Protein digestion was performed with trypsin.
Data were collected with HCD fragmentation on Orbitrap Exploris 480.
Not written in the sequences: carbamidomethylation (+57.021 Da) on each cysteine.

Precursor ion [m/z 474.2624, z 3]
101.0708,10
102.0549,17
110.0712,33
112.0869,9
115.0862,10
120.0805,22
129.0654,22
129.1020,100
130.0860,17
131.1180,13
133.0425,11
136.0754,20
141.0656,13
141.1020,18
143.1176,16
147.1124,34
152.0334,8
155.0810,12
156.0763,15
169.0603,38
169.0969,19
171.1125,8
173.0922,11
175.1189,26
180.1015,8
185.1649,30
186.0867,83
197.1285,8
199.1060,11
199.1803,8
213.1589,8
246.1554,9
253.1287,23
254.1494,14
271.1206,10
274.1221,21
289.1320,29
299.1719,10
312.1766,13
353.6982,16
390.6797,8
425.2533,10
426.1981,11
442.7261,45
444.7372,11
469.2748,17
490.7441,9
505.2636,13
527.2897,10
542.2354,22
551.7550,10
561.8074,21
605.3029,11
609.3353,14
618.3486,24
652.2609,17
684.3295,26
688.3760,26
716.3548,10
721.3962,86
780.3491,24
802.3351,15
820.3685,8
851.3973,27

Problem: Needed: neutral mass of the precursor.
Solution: 1419.765 Da, calculated as (m/z − 1.00728) × 3.

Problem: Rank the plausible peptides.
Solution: GQILCKPGSVKPH
P(correct): 99%

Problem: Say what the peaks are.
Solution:
y(1): 156.0763
y(2): 253.1287
y(7): 721.3962
y(8)++: 425.2533
y(9)++: 505.2636
y(10)++: 561.8074
y(11)++: 618.3486
b(2): 186.0867
b(3): 299.1719
b(2)-NH3: 169.0603
int PGSVK: 469.2748
immonium Q: 101.0708
immonium H: 110.0712
immonium C(cam): 133.0425

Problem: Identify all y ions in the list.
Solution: y1, y2, y7, y8, y9, y10 and y11.

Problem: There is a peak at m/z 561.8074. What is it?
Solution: The ion y(10)++ accounts for m/z 561.8074: the last 10 residues (LCKPGSVKPH), charge 2+.

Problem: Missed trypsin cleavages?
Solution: None present.

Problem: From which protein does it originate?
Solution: Elongation factor Tu (tuf1, Q1MIE3, Rhizobium johnstonii), residues 287 to 299; it is shared, with other genes numbering 1.